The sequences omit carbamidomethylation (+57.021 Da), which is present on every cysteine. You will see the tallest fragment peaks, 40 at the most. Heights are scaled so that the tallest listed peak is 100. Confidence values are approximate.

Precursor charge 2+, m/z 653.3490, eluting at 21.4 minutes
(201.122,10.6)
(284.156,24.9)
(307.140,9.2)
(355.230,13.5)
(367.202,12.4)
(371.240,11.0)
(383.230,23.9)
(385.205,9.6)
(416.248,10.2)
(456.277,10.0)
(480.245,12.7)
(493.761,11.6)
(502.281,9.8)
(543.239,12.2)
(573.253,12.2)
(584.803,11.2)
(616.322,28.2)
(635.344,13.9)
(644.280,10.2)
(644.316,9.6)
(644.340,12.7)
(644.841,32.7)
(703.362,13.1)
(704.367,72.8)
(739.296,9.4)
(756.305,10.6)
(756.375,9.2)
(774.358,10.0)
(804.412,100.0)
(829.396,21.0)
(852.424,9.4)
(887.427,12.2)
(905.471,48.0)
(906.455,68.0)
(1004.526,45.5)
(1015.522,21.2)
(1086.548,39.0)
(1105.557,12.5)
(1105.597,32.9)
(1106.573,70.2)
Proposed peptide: TVTVTTSAETAPK
Probability: 99%
Runners-up: none
Modifications: none; Chemical formula: C55H96N14O22; Cleavages seen: 7 of 12; Source protein: DUF1573 domain-containing protein (SAMN05444388_102546, A0A1M5JI38); Protein positions: 117-129
Peak labels: [(804.412, "y8"), (905.471, "y9"), (1004.526, "y10"), (644.841, "precursor-NH3++"), (616.322, "y6"), (284.156, "b3-H2O"), (383.230, "b4-H2O"), (703.362, "y7"), (644.340, "precursor-H2O++"), (1105.557, "y11"), (493.761, "y10-H2O++"), (201.122, "b2"), (416.248, "y4"), (502.281, "b5")]

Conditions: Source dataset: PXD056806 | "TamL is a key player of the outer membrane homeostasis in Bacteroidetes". Derived from Flavobacterium johnsoniae. Peptides were generated by digestion with trypsin. The experiment used timsTOF Pro as its mass spectrometer.